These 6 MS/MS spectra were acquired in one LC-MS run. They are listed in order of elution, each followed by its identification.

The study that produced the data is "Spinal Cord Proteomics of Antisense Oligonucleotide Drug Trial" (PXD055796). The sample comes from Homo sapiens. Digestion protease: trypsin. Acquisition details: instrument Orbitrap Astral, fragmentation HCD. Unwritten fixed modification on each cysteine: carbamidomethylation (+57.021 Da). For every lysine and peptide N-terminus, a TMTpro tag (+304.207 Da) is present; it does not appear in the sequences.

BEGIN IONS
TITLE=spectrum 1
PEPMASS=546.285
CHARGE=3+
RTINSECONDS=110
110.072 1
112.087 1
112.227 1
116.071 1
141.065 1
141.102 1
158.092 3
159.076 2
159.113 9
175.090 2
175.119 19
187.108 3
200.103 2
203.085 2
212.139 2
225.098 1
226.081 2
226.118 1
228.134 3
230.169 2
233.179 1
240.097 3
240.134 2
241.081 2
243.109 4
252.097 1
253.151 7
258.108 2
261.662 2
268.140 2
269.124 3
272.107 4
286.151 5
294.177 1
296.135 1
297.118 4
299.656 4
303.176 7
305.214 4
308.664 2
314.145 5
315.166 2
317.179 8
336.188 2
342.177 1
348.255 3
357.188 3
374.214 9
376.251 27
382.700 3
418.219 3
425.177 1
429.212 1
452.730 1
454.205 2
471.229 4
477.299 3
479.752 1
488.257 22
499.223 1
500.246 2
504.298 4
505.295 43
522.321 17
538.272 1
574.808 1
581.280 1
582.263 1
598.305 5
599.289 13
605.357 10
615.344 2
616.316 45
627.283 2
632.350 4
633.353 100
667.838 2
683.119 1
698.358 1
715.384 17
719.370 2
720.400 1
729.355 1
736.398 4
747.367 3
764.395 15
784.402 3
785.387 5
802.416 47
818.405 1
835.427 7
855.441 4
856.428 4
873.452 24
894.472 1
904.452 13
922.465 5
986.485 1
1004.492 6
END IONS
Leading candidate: AEQMASVQNAQR (prob. 99%)
Mods: only the fixed ones | Calculated monoisotopic mass: 1635.8323 Da | From protein: Tight junction protein 2 (TJP2, Q9UDY2)
Labelled peaks:
633.353: b_3
802.416: y_7
616.316: y_5
505.295: b_2
376.251: b_1
873.452: y_8
488.257: y_4
175.119: y_1
715.384: y_6
764.395: b_4
599.289: y_5-NH3
904.452: b_6-H2O
605.357: a_3
159.113: SV-CO internal
374.214: y_3
835.427: b_5
303.176: y_2
1004.492: y_9
922.465: b_6
286.151: y_2-NH3
314.145: QNA internal
785.387: y_7-NH3
855.441: y_8-H2O
736.398: a_4
471.229: y_4-NH3
856.428: y_8-NH3
305.214: cleaved tag
243.109: QN internal
158.092: y_1-NH3
240.097: EQ-H2O internal
747.367: b_4-NH3
348.255: a_1
187.108: SV internal
477.299: a_2
784.402: y_7-H2O
228.134: VQ internal
357.188: y_3-NH3
258.108: EQ internal
315.166: SVQ internal
159.076: AS internal
200.103: AQ internal
175.090: MA-CO internal
203.085: MA internal
615.344: b_3-H2O
308.664: y_5++
141.065: AS-H2O internal
986.485: y_9-H2O
818.405: b_5-NH3
894.472: a_6
112.087: immonium R-NH3
698.358: y_6-NH3
429.212: SVQN internal
342.177: VQN internal

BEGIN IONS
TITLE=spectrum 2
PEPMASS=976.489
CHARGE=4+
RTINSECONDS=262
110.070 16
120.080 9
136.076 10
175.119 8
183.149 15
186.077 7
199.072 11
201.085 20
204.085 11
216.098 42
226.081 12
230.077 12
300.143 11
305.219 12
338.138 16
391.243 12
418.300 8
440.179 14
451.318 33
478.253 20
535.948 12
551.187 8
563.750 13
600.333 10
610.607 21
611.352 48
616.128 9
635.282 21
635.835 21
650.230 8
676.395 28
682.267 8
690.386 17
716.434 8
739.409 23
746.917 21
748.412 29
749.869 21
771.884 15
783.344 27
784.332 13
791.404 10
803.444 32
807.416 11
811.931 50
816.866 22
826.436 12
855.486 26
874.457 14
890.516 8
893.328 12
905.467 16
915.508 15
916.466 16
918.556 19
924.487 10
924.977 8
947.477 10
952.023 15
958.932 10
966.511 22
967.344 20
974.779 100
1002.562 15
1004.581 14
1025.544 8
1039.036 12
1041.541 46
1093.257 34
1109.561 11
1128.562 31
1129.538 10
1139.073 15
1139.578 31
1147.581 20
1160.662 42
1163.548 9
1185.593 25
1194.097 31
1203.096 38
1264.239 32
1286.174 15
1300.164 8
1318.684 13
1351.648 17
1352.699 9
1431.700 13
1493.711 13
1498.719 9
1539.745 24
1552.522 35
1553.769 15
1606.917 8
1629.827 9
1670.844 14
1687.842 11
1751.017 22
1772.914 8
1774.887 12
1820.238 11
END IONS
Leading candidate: STANGPDKNEPEVEAEQPLCSSQSQCK (prob. 99%)
Mods: only the fixed ones | Calculated monoisotopic mass: 3901.9244 Da | From protein: Gem-associated protein 5 (GEMIN5, Q8TEQ6)
Labelled peaks:
811.931: b_10++
611.352: y_2
1041.541: y_6
1203.096: b_17++
451.318: y_1
1194.097: b_17-H2O++
1128.562: y_7
1139.578: b_16++ isotope
676.395: KNE internal
739.409: y_3
749.869: y_10++
690.386: b_8++
916.466: b_12-NH3++
1139.073: b_16++
1431.700: b_21++
826.436: y_4
1039.036: b_14++
947.477: b_7
1498.719: y_10
924.977: b_12++

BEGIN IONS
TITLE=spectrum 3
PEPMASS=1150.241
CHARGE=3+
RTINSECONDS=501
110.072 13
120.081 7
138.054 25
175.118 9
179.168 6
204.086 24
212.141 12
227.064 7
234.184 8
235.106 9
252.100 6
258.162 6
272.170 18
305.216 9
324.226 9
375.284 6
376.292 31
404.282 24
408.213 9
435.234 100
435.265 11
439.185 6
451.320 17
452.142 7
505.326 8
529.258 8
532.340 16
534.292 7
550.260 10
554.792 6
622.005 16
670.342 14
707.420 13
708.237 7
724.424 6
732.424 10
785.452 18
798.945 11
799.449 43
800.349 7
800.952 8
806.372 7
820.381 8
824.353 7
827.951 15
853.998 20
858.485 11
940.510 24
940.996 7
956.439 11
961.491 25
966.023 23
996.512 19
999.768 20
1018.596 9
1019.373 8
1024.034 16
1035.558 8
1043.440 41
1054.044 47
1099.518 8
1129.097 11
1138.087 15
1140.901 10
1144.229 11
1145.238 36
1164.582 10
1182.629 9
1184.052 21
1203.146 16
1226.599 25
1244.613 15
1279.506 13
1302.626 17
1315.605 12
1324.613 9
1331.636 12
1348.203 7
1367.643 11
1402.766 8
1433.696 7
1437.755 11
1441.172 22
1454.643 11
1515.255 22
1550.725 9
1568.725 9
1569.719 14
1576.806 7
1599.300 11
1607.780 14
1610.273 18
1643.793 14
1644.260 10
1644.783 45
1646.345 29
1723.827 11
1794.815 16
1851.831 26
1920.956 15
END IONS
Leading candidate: VQAENDFGKGPEPESVIGYSGEDYPR (prob. 99%)
Mods: only the fixed ones | Calculated monoisotopic mass: 3447.7080 Da | From protein: Neurofascin (NFASC, O94856)
Labelled peaks:
435.234: y_3
1054.044: b_14++
799.449: b_9++
1043.440: y_9
376.292: a_1
1851.831: y_17
961.491: b_6
404.282: b_1
272.170: y_2
532.340: b_2
1794.815: y_16
1138.087: b_16-H2O++
827.951: b_10++
1244.613: y_20++
1569.719: y_14 isotope
1144.229: parent-H2O+++
1454.643: y_13-NH3
550.260: y_4
732.424: b_4
1324.613: y_12-H2O
305.216: cleaved tag
1550.725: y_14-H2O
1568.725: y_14
175.118: y_1
120.081: immonium F
1348.203: b_20-H2O++
940.996: b_12++

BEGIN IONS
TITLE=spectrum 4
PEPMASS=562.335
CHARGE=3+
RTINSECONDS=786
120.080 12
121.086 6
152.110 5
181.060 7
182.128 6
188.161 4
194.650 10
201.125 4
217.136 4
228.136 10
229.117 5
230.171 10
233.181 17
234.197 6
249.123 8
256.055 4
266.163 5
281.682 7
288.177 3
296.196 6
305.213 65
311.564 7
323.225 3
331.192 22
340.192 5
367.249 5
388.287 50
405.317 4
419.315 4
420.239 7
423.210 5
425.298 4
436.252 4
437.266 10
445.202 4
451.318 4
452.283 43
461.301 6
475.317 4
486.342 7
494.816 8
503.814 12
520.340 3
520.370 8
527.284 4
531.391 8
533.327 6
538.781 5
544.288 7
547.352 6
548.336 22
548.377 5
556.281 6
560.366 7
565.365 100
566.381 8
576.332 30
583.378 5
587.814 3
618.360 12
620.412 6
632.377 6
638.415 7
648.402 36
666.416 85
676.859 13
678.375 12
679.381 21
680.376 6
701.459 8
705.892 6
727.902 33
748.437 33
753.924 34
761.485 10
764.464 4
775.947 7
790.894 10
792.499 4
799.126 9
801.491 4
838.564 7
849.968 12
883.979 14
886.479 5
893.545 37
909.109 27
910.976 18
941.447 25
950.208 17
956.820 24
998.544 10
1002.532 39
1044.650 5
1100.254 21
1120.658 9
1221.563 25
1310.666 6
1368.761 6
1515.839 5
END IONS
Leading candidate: M(ox)NLIQSLNK (prob. 90%)
Mods: oxidation on M1 | Calculated monoisotopic mass: 1683.9839 Da | From protein: Zinc finger protein 618 (ZNF618, Q5T7W0)
Labelled peaks:
565.365: y_2
893.545: y_5
548.336: y_2-NH3
679.381: b_3
503.814: y_6++
1120.658: b_7
494.816: y_6-H2O++
560.366: y_7++
451.318: y_1

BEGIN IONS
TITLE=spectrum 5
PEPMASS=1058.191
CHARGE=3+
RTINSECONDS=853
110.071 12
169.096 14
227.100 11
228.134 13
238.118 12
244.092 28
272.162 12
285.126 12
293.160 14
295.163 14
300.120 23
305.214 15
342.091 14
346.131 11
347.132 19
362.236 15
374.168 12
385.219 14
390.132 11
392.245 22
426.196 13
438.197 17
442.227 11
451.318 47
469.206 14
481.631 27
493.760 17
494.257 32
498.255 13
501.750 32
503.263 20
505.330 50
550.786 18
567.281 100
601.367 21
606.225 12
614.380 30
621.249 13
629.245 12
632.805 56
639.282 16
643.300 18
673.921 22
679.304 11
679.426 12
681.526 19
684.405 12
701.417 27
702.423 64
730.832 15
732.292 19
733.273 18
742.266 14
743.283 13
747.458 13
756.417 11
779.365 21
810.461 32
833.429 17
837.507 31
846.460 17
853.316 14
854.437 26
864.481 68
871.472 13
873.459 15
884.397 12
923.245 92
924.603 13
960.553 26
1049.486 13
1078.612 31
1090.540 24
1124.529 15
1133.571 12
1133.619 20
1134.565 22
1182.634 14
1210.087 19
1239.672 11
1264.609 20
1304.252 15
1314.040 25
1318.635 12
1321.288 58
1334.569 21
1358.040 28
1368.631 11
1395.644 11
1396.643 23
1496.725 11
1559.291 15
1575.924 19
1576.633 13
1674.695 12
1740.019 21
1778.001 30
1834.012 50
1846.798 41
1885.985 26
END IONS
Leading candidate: SLPGESEEMMEEVDQVTLYSYK (prob. 90%)
Mods: only the fixed ones | Calculated monoisotopic mass: 3171.5489 Da | From protein: Inter-alpha-trypsin inhibitor heavy chain H2 (ITIH2, P19823)
Labelled peaks:
864.481: y_4
505.330: b_2
451.318: y_1
1078.612: y_6
614.380: y_2
701.417: y_3
392.245: b_1
1264.609: b_9
846.460: y_4-H2O
305.214: cleaved tag
1133.571: b_8
1395.644: b_10

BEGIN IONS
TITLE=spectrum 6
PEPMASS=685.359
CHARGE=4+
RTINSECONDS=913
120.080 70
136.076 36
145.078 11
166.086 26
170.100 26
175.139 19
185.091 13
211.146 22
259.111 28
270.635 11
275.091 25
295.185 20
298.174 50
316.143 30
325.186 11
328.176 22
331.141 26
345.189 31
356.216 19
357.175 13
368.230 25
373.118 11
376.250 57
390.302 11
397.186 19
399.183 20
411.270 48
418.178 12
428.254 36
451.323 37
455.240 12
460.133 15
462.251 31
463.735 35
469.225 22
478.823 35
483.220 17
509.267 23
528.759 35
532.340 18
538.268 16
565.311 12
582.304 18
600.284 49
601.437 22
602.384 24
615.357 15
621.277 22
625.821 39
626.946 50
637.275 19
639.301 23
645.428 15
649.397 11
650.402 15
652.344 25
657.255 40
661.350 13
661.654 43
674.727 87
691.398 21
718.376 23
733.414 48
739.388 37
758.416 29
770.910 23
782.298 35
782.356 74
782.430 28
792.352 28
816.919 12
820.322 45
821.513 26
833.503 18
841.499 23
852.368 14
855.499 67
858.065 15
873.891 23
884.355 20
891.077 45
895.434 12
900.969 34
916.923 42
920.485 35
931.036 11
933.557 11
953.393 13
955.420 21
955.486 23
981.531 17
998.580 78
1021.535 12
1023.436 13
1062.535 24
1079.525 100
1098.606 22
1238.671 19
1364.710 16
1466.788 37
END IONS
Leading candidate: APPWVPAM(ox)GFTLAPSLGCFVGSR (prob. 90%)
Mods: oxidation on M8 | Calculated monoisotopic mass: 2737.4045 Da | From protein: Translocator protein (TSPO, P30536)
Labelled peaks:
1079.525: y_10
782.356: y_7
120.080: immonium F
855.499: b_5
376.250: b_1
565.311: y_5
895.434: y_8